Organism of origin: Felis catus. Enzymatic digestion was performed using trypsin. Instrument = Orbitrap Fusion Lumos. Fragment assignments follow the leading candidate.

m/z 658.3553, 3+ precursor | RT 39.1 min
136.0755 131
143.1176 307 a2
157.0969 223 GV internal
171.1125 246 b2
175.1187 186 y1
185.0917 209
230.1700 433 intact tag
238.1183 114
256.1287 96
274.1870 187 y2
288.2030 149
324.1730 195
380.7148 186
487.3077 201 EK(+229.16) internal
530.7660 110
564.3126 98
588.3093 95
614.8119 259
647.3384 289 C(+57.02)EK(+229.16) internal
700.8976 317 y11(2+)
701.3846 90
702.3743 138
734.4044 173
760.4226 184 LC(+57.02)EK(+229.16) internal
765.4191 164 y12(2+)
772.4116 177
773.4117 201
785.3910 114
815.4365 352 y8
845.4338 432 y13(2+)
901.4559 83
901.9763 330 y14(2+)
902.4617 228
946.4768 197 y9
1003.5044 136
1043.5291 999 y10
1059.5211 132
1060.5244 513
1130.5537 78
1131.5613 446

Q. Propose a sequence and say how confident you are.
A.
1) AVLC(+57.02)EK(+229.16)PMGVNAAEVR (confidence 0.98)

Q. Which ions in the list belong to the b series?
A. b2.